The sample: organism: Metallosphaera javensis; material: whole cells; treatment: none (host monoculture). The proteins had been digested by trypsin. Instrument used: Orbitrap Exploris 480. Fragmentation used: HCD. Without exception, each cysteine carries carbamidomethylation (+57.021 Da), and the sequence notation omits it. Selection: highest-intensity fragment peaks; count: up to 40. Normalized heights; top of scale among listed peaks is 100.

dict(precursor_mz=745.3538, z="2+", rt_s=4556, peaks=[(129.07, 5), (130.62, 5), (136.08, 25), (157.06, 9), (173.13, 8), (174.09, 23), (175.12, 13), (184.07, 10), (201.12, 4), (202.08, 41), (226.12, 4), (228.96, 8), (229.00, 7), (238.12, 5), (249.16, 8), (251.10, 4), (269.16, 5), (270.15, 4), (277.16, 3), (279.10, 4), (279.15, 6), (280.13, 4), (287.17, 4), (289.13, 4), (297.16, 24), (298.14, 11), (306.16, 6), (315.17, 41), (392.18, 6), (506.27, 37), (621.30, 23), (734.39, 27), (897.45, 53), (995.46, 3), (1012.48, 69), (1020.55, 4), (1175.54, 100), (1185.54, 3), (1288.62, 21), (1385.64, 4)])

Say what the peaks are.
y1 +R (175.12), y2 +M (306.16), y4 +SI (506.27), y5 +D (621.30), y6 +L (734.39), y7 +Y (897.45), y8 +D (1012.48), y9 +Y (1175.54), y10 +L (1288.62), b2 +NS (202.08), b3 +L (315.17), y2-NH3 (289.13), y8-NH3 (995.46), b2-H2O (184.07), b3-H2O (297.16), b3-NH3 (298.14), a2 (174.09), a3 (287.17), internal SL-CO (173.13), internal SL (201.12), internal LY-CO (249.16), internal YD-CO (251.10), internal LY (277.16), internal YD (279.10), internal LYD (392.18), Imm-Y (136.08)

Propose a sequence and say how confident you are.
NSLYDYLDSIMR
Certainty: very high
Runners-up: -

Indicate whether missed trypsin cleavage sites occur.
Zero.